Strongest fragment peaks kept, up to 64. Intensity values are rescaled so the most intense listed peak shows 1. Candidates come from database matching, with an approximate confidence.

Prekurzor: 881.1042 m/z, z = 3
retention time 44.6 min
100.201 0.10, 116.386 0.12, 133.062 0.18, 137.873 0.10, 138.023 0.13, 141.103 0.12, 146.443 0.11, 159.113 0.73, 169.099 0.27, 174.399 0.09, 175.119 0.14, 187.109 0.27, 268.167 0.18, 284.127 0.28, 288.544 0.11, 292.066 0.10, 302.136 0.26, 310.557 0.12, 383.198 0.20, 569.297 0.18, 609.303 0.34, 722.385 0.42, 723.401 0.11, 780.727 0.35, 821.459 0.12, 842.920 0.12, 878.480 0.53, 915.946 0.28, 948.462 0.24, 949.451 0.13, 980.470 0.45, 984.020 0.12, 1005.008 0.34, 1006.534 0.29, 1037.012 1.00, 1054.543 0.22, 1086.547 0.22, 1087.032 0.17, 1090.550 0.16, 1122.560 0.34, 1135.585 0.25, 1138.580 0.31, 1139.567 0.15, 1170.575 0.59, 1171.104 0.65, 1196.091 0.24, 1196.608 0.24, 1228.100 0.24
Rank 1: SVDPAVLEM[Oxidation]IDVAQEQGVITAFDR and a sodium ion in place of a proton (+21.982 Da), position not fixed by the fragments
How sure: 90%
From protein: Carbon monoxide dehydrogenase (SAMN02745219_00981, A0A1M6DNC7) | Protein positions: 29-52 | Measured neutral mass: 2640.291 Da
Peaks accounted for: 175.12 y1, 609.30 y5, 722.39 y6, 821.46 y7, 878.48 y8, 1006.53 y9, 1135.59 y10, 915.95 y16^2, 980.47 y17^2, 1037.01 y18^2, 1086.55 y19^2, 1170.58 y21^2, 780.73 y21^3, 1228.10 y22^2, 187.11 b2, 302.14 b3, 569.30 b6, 948.46 y17-CH4SO^2, 1005.01 y18-CH4SO^2, 1054.54 y19-CH4SO^2, 169.10 b2-H2O, 284.13 b3-H2O, 159.11 a2, 268.17 int(PAV), 383.20 int(VDPA)

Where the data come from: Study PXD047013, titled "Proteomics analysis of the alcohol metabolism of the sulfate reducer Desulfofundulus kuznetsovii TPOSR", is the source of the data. The sample comes from Desulfofundulus sp. TPOSR. Experimental condition: strain: TPOSR (DSM 110707); genome: GCF_011393055.1; material: cells; treatment: methanol (20 mM) as electron donor; time: mid-exponential phase. Enzymatic digestion was performed using trypsin. Fragmentation by HCD; spectra measured on Orbitrap Exploris 480.